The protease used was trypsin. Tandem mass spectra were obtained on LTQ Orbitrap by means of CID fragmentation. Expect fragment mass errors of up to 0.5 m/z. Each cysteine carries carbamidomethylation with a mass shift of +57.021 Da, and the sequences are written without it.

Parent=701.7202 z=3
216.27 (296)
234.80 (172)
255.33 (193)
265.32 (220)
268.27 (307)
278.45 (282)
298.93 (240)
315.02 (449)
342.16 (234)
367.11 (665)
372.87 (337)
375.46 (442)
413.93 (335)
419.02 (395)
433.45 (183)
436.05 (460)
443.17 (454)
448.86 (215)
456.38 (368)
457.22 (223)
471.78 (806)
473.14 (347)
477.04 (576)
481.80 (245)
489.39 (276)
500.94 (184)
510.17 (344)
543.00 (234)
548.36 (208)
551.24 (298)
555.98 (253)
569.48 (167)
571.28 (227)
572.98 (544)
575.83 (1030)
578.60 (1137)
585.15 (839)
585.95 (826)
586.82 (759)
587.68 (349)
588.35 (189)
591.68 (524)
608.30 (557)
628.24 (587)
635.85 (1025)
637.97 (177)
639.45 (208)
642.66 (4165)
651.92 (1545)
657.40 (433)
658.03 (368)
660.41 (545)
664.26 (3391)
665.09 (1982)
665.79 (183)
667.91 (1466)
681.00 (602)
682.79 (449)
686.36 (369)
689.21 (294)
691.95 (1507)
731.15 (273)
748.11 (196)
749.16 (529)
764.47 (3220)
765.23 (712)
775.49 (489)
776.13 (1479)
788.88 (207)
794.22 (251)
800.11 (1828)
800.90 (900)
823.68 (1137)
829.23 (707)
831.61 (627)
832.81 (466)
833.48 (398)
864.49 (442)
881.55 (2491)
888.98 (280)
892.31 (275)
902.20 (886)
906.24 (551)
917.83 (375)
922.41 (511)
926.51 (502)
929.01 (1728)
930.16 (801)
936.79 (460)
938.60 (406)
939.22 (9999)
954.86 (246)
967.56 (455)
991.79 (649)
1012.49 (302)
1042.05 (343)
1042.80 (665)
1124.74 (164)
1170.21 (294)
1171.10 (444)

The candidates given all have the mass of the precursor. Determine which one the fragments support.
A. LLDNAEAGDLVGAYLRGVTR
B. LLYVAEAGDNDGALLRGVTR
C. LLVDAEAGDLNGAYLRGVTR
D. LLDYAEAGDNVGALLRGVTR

D, that is, LLDYAEAGDNVGALLRGVTR.

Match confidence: 99%
Fragment ions: 342.16 b(3); 471.78 y(9)++; 578.60 y(11)++; 588.35 y(5); 635.85 y(12)++; 664.26 y(13)++ or y(19)+++; 764.47 y(15)++; 800.11 y(16)++; 833.48 b(8); 881.55 y(17)++; 939.22 y(18)++